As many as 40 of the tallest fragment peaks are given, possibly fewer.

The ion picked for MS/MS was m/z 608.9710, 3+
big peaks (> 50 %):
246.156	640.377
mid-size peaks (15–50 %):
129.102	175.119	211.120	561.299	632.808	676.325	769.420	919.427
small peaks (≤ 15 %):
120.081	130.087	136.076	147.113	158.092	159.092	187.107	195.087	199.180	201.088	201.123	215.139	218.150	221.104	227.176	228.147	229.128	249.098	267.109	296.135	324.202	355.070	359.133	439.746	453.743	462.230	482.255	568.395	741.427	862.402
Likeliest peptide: ARILADEHGWDVTDAR 0.99
Modified residues: none
Formula: C78H121N25O26
Error: -0.2 ppm
Matched intensity: 78%
Cleavages seen: 10 of 15
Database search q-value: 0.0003
Peak assignments: 246.156 y(2), 640.377 b(6), 769.420 b(7), 919.427 y(8), 561.299 y(5), 175.119 y(1), 676.325 y(6), 211.120 b(2)-NH3, 632.808 b(11)++, 453.743 b(8)++, 267.109 internal EH, 199.180 internal IL-CO, 482.255 b(9)++, 159.092 imm W, 741.427 a(7), 862.402 y(7), 249.098 internal EH-H2O, 229.128 y(2)-NH3, 201.123 internal VT, 158.092 y(1)-NH3, 324.202 b(3)-NH3, 228.147 b(2), 195.087 internal HG, 359.133 internal GWD, 227.176 internal IL, 462.230 y(4)

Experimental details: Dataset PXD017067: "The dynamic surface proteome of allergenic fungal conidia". The digest was prepared with trypsin. Acquisition instrument: Q Exactive.